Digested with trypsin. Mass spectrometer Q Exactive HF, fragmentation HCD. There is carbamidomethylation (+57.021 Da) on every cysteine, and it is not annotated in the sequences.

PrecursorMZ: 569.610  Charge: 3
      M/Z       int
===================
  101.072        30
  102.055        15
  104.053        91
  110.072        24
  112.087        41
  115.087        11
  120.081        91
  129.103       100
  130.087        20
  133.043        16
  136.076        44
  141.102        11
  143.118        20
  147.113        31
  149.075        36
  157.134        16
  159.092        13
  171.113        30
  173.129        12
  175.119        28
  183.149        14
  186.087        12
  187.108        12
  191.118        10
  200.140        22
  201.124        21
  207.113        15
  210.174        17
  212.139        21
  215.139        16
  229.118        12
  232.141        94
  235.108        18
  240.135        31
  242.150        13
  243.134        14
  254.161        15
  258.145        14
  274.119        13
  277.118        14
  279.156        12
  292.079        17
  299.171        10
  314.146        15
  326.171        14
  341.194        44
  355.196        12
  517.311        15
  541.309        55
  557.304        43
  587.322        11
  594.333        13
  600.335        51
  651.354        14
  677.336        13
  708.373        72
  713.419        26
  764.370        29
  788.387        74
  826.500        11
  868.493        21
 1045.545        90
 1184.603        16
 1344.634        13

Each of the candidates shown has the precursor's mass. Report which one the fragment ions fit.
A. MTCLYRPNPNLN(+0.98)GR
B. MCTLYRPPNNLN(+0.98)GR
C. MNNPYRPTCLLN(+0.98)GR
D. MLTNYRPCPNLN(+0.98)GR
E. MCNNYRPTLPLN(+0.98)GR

Choice E, MCNNYRPTLPLN(+0.98)GR. b and y ions that find a matching peak: 3 for A, 5 for B, 3 for C, 3 for D and 10 for E.

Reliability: very strong, 98%
Explained peaks:
232.141: y2
104.053: imm(M)
788.387: y13 2+
708.373: y12 2+
136.076: imm(Y)
557.304: y5
112.087: imm(R-NH3)
175.119: y1
868.493: y8
292.079: b2
133.043: imm(C(cam))
326.171: int PLN(+0.98)
651.354: y11 2+
594.333: y10 2+
279.156: y5 2+